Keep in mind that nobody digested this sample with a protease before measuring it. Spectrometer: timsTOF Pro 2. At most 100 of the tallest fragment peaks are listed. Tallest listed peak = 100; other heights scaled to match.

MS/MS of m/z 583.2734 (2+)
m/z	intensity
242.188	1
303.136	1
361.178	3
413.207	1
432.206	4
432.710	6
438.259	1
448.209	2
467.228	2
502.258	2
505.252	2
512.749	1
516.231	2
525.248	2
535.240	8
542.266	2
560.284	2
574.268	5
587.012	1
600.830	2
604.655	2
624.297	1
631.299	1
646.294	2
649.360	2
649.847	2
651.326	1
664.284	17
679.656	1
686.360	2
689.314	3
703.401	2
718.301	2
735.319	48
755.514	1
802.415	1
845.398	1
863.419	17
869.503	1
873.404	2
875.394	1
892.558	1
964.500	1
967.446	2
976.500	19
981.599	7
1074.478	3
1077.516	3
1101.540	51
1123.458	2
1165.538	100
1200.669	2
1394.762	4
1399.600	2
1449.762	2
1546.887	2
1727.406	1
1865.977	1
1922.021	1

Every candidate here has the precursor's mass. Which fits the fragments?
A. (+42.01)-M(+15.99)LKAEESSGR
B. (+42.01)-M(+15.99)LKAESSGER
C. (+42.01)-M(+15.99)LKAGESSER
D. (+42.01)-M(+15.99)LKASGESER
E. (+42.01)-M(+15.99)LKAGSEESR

Answer: B
The b and y ion matches total 9 for A, 11 for B, 7 for C, 7 for D and 7 for E.

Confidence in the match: near certain
Matched peaks: [(303.14, "b2"), (361.18, "y3"), (413.21, "b3-H2O"), (432.21, "y8 2+"), (438.26, "b4-CH4SO"), (448.21, "y4"), (502.26, "b4"), (535.24, "y5"), (574.27, "precursor-H2O 2+"), (631.30, "b5"), (646.29, "y6-H2O"), (664.28, "y6"), (718.30, "y7-NH3"), (735.32, "y7"), (845.40, "y8-H2O"), (863.42, "y8"), (976.50, "y9"), (1165.54, "precursor")]